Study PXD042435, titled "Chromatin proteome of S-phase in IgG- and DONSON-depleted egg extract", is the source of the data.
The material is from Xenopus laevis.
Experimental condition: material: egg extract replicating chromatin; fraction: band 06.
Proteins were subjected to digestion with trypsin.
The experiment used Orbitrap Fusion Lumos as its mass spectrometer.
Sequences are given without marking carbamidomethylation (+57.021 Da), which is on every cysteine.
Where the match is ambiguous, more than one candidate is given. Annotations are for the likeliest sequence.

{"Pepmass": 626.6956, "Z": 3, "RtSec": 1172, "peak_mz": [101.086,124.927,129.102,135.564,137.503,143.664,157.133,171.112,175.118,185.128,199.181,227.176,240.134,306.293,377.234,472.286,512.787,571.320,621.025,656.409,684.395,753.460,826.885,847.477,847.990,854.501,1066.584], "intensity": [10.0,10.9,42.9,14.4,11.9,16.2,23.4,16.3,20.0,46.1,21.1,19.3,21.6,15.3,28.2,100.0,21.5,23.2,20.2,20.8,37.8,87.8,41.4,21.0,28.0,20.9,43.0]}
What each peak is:
- y1+ +R, 175.118
- y4+ +PSI, 472.286
- y6+ +AI, 656.409
- y7+ +P, 753.460
- y7++, 377.234
- y8+ +T, 854.501
- y10+ +PD, 1066.584
- y15++, 847.477
- b2+ +IA, 185.128
- b6+, 684.395
- b9++ +KPD, 512.787
- a2+, 157.133
- parent-NH3+++, 621.025
Proposed peptide: IAEKEIKPDTPAIPSIR
Reliability: 0.99
Next best: none found
Chemical formula: C84H144N22O26 | Backbone bonds with an ion: 8 of 16 | Precursor neutral mass: 1877.065 Da | Order taken from the database: I1-A2, E3-I6, P8-D9, A12-I13, P14-I16